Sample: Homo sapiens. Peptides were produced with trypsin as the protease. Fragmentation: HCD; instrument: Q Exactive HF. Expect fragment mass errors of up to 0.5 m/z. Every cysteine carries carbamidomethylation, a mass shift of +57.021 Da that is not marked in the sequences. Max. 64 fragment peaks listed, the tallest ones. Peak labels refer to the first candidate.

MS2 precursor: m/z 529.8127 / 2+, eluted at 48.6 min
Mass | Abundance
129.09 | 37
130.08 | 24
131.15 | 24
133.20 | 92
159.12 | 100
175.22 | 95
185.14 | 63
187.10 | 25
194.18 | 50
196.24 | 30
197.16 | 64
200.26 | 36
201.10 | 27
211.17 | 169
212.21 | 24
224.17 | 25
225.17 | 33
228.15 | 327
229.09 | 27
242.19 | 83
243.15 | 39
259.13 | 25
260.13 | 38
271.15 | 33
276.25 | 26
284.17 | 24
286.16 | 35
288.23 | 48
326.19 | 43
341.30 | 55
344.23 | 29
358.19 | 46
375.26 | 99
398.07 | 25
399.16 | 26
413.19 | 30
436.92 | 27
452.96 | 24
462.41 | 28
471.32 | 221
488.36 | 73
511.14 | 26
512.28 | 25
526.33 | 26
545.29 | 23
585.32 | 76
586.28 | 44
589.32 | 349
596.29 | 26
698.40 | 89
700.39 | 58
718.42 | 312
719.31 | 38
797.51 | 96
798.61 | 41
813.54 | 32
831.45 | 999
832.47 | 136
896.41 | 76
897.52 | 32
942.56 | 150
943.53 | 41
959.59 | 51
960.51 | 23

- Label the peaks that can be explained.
  175.22 → y1
211.17 → b2-NH3
228.15 → b2
271.15 → y2-NH3
288.23 → y2
341.30 → b3
358.19 → y3-NH3
375.26 → y3
471.32 → y4-NH3 or y8-H2O^2
488.36 → y4
589.32 → y5
700.39 → y6-H2O
718.42 → y6
719.31 → y6+i
813.54 → y7-H2O
831.45 → y7
832.47 → y7+i
942.56 → y8-NH3
943.53 → y8-NH3+i
959.59 → y8
960.51 → y8+i

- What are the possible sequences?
  VQLETLSIR (0.99)

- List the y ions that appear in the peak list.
  y1, y2, y3, y4, y5, y6, y7 and y8.

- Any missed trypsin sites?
  No site was missed.

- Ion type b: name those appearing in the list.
  b2 and b3.